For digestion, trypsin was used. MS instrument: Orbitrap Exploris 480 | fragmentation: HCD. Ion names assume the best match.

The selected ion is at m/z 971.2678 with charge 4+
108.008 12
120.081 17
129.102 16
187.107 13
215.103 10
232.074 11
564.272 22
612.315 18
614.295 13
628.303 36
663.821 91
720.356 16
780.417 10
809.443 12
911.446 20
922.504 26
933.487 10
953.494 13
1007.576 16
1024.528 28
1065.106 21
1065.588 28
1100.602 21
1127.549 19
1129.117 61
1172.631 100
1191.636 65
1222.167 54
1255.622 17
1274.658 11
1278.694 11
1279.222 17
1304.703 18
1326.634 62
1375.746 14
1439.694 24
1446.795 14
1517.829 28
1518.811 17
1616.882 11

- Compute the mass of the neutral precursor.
  The expression (m/z − 1.00728) × 4 evaluates to 3881.042 Da.

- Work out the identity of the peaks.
  y10: 1191.64
y11 +L: 1304.70
y12 +A: 1375.75
y13 +A: 1446.80
y14 +A: 1517.83
y15 +V: 1616.88
y17(2+) +NL: 922.50
y19(2+) +AV: 1007.58
y21(2+) +AD: 1100.60
y22(2+) +G: 1129.12
y23(2+) +S: 1172.63
y24(2+) +V: 1222.17
y25(2+) +I: 1278.69
y28(3+) +CQA: 953.49
b2 +DV: 215.10
b5 +FIH: 612.32
b7 +PA: 780.42
b8 +M: 911.45
b9 +I: 1024.53
b10 +C: 1127.55
b10(2+): 564.27
b11(2+) +Q: 628.30
b12 +A: 1326.63
b12(2+): 663.82
b13 +I: 1439.69
b13(2+): 720.36
a2: 187.11
int. CQ: 232.07
imm F: 120.08

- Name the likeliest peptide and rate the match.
  DVFIHPAMICQAIVSGADAVNLVAAALPAKDLSELYR (0.99)

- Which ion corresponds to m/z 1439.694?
  m/z 1439.694 is assigned as b13, that is, the first 13 residues (DVFIHPAMICQAI), charge 1+.

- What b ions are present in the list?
  b2, b5, b7, b8, b9, b10, b11, b12 and b13.